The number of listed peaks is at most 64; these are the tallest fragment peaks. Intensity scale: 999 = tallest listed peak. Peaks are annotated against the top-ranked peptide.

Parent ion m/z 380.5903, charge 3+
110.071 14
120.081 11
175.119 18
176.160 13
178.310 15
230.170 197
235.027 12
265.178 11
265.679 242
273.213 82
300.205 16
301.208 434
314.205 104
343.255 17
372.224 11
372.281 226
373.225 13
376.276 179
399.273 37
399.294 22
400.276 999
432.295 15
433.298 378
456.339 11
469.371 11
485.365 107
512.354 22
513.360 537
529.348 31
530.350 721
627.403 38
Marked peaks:
mz,ion
230.170,whole tag
265.679,y3++
273.213,a1
301.208,b1
314.205,y4++
372.281,a2
376.276,y1
400.276,b2
433.298,y2
485.365,a3
513.360,b3
530.350,y3
627.403,y4
Candidate: [+229.1629]-AVIPPGK[+229.1629]
Probability correct: 98%
Backbone bonds with an ion: 6 of 6; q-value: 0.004

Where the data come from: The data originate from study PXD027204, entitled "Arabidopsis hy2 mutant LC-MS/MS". The sample under study is from Arabidopsis thaliana. Sample details: strain: Col-4; material: seedlings; genotype: wild type; medium: half-strength Murashige and Skoog, 1% sucrose, agar; fraction: 5. Proteins were subjected to digestion with trypsin. Mass spectrometer Orbitrap Fusion Lumos, fragmentation HCD.